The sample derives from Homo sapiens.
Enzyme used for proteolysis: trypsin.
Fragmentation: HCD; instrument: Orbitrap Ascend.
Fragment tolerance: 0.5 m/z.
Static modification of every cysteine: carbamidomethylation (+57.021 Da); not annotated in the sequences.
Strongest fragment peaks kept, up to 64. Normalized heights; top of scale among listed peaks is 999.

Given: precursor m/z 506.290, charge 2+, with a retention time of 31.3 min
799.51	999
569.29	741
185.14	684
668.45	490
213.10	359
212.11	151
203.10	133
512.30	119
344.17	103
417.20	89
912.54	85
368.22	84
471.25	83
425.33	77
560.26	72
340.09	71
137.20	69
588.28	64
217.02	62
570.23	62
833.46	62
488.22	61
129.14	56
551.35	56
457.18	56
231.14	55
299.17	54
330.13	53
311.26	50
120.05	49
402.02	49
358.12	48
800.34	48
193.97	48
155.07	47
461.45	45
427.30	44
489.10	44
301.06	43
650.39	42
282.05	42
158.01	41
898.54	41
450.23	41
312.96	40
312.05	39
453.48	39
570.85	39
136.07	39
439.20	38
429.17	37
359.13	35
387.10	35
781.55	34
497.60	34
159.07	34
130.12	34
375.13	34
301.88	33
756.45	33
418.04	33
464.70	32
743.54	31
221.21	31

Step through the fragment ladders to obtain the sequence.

The 2+ precursor ion, m/z 506.290, has neutral mass 1010.565 Da.

With water plus a proton (19.018) as the starting point, the y ladder from the C-terminus reads:
y 155.07: +136.05 = a gap that this step does not resolve
y 212.11: +57.04 = G
y 311.26: +99.15 = V
y 368.22: +56.96 = G
y 512.30: +144.08 = maybe G + S; order not shown
y 569.29: +56.99 = G
y 668.45: +99.16 = V
y 799.51: +131.06 = M
y 912.54: +113.03 = L/I
MH+ exceeds the last y ion by 99.03, corresponding to V

These singly charged ions give only part of the sequence: VLMVG<gap 144.08>GVG<gap 136.05>. Any L could be I.

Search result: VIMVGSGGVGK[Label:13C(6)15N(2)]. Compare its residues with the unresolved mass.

SG weighs 144.053, for the gap of 144.08.
K[Label:13C(6)15N(2)] weighs 136.109, for the gap of 136.05.
Peptide mass: 1010.567 Da (calculated).

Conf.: 0.99
Assignments: y1-18 137.20, y1 155.07, a2 185.14, y2 212.11, b2 or y5^2 213.10, y3 311.26, b3 344.17, y4 368.22, y6 512.30, y7-18 551.35, y7 569.29, y7+i 570.23, y8-18 650.39, y8 668.45, y9 799.51, y10 912.54